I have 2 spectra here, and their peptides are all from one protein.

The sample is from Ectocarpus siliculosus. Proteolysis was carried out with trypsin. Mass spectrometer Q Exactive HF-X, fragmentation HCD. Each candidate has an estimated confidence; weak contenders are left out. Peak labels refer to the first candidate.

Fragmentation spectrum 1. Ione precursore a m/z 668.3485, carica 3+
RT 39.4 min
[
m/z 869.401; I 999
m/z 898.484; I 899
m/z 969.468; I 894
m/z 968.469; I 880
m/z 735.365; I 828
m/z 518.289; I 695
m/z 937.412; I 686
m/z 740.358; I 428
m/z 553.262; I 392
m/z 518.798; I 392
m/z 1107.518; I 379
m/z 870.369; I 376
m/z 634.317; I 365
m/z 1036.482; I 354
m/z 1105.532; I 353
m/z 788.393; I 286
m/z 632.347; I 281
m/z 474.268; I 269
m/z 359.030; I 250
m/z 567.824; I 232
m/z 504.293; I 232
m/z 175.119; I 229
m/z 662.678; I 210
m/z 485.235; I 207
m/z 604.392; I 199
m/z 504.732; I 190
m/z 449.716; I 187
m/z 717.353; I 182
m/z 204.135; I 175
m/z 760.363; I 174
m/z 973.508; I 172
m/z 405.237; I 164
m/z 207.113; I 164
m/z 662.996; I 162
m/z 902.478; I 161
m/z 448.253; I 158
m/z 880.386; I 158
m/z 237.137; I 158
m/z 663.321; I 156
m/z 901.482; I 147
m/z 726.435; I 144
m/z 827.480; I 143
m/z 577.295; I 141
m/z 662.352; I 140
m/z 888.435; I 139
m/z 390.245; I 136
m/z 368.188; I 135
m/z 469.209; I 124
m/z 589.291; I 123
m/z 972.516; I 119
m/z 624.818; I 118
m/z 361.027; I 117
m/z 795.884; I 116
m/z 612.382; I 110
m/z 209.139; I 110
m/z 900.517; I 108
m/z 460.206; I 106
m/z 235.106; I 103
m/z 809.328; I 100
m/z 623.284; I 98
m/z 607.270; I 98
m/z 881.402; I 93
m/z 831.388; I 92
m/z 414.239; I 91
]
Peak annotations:
- y1, 175.119
- y4, 448.253
- y5, 577.295
- y6, 740.358
- y7, 869.401
- y8, 968.469
- y9, 1105.532
- y9^2+, 553.262
- b6, 612.382
- b7, 726.435
- b8, 827.480
- b8^2+, 414.239
- b10^2+, 518.289
- b11^2+, 567.824
- b12^2+, 632.347
- b8-H2O^2+, 405.237
- prec-H2O^3+, 662.352
- prec-NH3^3+, 662.678
- y8 isotope, 969.468
Candidates, best first: {"ARGITINTAHVEYETATR": 0.99}
Probably mixed in: FSQALAQDPTTR (2+, m/z 667.84): b2 235.106, y4 474.268, y5 589.291, y6 717.353, y7 788.393, y9 972.516

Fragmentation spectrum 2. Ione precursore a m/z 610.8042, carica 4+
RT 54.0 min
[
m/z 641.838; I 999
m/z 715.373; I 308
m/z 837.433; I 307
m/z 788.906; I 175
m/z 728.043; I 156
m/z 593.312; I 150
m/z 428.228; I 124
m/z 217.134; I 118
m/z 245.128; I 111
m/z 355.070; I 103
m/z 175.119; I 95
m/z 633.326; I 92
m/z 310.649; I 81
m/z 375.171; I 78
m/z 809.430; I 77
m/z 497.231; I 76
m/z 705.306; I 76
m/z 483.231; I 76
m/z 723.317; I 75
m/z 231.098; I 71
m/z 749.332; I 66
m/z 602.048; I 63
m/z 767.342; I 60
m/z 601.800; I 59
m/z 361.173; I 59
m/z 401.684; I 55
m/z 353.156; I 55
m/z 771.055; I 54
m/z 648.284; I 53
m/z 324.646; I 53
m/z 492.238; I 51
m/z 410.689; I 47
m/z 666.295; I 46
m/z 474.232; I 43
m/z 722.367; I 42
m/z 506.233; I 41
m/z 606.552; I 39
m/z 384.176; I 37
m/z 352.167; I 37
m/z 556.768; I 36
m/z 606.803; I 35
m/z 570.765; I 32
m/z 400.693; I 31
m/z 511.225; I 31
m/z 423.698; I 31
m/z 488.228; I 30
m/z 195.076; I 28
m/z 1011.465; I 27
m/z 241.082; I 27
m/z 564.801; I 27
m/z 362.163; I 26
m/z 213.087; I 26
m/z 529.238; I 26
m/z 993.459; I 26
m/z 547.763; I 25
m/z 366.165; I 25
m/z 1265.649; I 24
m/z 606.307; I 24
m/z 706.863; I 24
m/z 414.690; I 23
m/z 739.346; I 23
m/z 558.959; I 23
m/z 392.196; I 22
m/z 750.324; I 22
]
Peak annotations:
- y1, 175.119
- y6, 809.430
- y8^2+, 564.801
- y9^2+, 593.312
- y10^2+, 641.838
- y10^3+, 428.228
- y11^2+, 715.373
- y12^2+, 788.906
- y13^2+, 837.433
- y18^3+, 728.043
- y19^3+, 771.055
- b5, 529.238
- b6, 666.295
- b7, 767.342
- b7^2+, 384.176
- b9, 1011.465
- b9^2+, 506.233
- y10-NH3, 1265.649
- y10-NH3^2+, 633.326
- y11-NH3^2+, 706.863
- b2-H2O, 241.082
- b5-H2O, 511.225
- b6-H2O, 648.284
- b6-H2O^2+, 324.646
- b7-H2O, 749.332
- b7-NH3, 750.324
- b7-H2O^2+, 375.171
- b8-H2O^2+, 423.698
- b9-H2O, 993.459
- b9-H2O^2+, 497.231
- b10-H2O^2+, 570.765
- a2, 231.098
- a7, 739.346
- prec-H2O^4+, 606.307
- prec-NH3^4+, 606.552
- int. PF-CO, 217.134
- int. PF, 245.128
- int. PFF, 392.196
- prec-NH3^4+ isotope, 606.803
Candidates, best first: {"EEGGRHTPFFPGYRPQFYVR": 0.99}

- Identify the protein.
  Elongation factor Tu, chloroplastic (tufA, D1J725).

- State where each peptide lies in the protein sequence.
  ARGITINTAHVEYETATR (58-75), EEGGRHTPFFPGYRPQFYVR (325-344).

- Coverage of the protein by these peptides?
  Covered: 38 of 409 residues = 9%.